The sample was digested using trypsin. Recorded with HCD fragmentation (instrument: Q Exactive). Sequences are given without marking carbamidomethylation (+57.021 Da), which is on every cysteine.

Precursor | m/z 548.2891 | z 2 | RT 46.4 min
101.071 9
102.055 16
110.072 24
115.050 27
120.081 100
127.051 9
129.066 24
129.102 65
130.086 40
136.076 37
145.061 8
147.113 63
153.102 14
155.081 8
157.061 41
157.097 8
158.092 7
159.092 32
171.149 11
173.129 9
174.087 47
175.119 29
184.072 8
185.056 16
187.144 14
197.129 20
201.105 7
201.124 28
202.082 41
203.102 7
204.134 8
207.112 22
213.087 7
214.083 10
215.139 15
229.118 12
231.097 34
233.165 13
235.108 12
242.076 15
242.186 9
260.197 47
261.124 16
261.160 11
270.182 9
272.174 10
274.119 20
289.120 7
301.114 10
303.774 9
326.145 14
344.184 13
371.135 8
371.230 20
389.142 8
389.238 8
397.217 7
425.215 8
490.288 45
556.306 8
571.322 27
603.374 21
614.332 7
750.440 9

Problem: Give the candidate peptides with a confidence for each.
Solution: NSGSFITEIK (high)

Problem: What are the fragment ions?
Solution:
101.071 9 unassigned
102.055 16 E immonium
110.072 24 unassigned
115.050 27 unassigned
120.081 100 F immonium
127.051 9 unassigned
129.066 24 unassigned
129.102 65 y1-H2O
130.086 40 y1-NH3
136.076 37 unassigned
145.061 8 unassigned
147.113 63 y1
153.102 14 unassigned
155.081 8 unassigned
157.061 41 unassigned
157.097 8 unassigned
158.092 7 unassigned
159.092 32 unassigned
171.149 11 unassigned
173.129 9 unassigned
174.087 47 a2
175.119 29 unassigned
184.072 8 b2-H2O
185.056 16 b2-NH3
187.144 14 unassigned
197.129 20 unassigned
201.105 7 unassigned
201.124 28 unassigned
202.082 41 b2
203.102 7 unassigned
204.134 8 unassigned
207.112 22 unassigned
213.087 7 unassigned
214.083 10 unassigned
215.139 15 unassigned
229.118 12 unassigned
231.097 34 unassigned
233.165 13 unassigned
235.108 12 unassigned
242.076 15 b3-NH3
242.186 9 y2-H2O
260.197 47 y2
261.124 16 unassigned
261.160 11 unassigned
270.182 9 unassigned
272.174 10 unassigned
274.119 20 unassigned
289.120 7 unassigned
301.114 10 unassigned
303.774 9 unassigned
326.145 14 unassigned
344.184 13 int. ITE
371.135 8 unassigned
371.230 20 y3-H2O
389.142 8 unassigned
389.238 8 y3
397.217 7 unassigned
425.215 8 unassigned
490.288 45 y4
556.306 8 unassigned
571.322 27 unassigned
603.374 21 y5
614.332 7 unassigned
750.440 9 y6